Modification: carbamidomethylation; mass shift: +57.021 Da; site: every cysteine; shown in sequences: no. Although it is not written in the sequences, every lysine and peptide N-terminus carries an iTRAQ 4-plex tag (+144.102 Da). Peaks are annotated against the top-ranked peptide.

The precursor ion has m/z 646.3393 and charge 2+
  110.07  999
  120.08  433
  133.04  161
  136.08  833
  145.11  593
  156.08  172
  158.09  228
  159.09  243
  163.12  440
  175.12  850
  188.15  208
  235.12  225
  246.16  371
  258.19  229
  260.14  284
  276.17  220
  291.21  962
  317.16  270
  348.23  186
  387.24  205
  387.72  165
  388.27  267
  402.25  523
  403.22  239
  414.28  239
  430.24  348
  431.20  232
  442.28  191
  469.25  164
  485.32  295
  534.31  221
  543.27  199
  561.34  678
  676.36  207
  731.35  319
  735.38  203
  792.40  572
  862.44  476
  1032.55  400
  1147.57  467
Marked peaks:
m/z 145.11: whole tag
m/z 158.09: y1-NH3
m/z 159.09: immonium W
m/z 175.12: y1
m/z 260.14: b1
m/z 276.17: y2
m/z 317.16: b2
m/z 402.25: a3
m/z 430.24: b3
m/z 561.34: y5
m/z 676.36: y6
m/z 731.35: b5
m/z 862.44: y7
m/z 1032.55: y9
Top hit: DGIWDVSVTR
Probability: 0.99
Intensity explained: 39% | Cleavages seen: 7 of 9 | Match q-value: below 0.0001 | Protein match: WD repeat-containing protein 37 (Wdr37, Q8CBE3) | Location: 157-166 | Stretches of unproven order: V6-V8

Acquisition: The sample derives from Mus musculus. Experimental condition: material: sperm; itraq mix: Cmtm4 knockout and wild type. The proteins underwent trypsin digestion. MS instrument: Q Exactive.